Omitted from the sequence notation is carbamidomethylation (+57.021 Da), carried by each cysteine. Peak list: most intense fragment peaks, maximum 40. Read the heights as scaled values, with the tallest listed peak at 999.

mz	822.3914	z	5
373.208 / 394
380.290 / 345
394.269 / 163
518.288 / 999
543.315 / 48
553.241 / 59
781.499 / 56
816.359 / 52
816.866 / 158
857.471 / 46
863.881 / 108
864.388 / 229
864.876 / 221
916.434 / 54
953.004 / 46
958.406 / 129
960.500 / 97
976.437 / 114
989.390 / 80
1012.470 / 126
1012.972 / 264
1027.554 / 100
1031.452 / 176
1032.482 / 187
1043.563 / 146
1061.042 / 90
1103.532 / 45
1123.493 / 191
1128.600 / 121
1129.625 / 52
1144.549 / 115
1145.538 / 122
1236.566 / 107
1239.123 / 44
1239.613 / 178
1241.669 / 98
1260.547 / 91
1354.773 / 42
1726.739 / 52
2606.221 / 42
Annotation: 373.208 y3, 543.315 y5, 916.434 y8, 1031.452 y9, 1144.549 y10, 816.359 y14++, 1123.493 b10, 1236.566 b11, 1239.123 b22++, 958.406 b9-H2O, 553.241 b10-H2O++
Call: ALDRCSEGSFLLTTFPRPVTVEPM(+15.99)DQLDDEEGLPEK
Conf.: 60%
Also possible: another sequence or form (confidence 40%)
Observed mass: 4106.921 Da

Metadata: Sample species: Homo sapiens. Conditions of this sample: strain: U2OS; treatment: untreated; time: 0 h; extract: His10-SUMO-2 conjugate purification (denaturing). Enzyme used for proteolysis: trypsin. Fragmentation type: HCD.